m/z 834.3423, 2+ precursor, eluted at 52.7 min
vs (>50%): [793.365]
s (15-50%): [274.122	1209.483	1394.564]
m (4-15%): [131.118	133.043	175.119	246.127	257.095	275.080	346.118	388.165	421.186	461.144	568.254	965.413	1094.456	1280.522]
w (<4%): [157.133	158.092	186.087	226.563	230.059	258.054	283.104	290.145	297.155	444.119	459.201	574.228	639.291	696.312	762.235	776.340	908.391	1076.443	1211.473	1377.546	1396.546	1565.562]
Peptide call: IC[Carbamidomethyl]NADEGDPGAFMDR (99%)
Mods: carbamidomethylation on C2
Formula: C67H102N20O26S2
Theoretical neutral mass: 1666.6716 Da
Mass error: -0.9 ppm
Intensity explained: 86%
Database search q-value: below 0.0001
Protein match: NADH:ubiquinone oxidoreductase, NADH-binding (51 kD) subunit (Ferpe_1118, H9UCH6)
Taxon: Fervidobacterium pennivorans
Neutral mass: 1666.670 Da
Specificity: one end was not made by the enzyme
Peak identities: C(cam) immonium at 133.04, y1-NH3 at 158.09, y1 at 175.12, int(NA) at 186.09, a2 at 246.13, b2 at 274.12, int(C[Carbamidomethyl]N) at 275.08, y2 at 290.15, int(C[Carbamidomethyl]NA) at 346.12, b3 at 388.17, y3 at 421.19, b4 at 459.20, int(C[Carbamidomethyl]NAD) at 461.14, y4 at 568.25, b5 at 574.23, y5 at 639.29, y6 at 696.31, y7-NH3 at 776.34, y7 at 793.37, y8 at 908.39, y9 at 965.41, y10-H2O at 1076.44, y10 at 1094.46, y11 at 1209.48, y12 at 1280.52, y13-NH3 at 1377.55, y13 at 1394.56

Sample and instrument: Sampled organism(s): Fervidobacterium pennivorans DSM 9078. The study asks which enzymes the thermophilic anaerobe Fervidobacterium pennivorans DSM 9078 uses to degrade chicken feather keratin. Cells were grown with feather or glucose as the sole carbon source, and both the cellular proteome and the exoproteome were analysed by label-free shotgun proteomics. Cleaved with trypsin. The instrument was Orbitrap Exploris 480.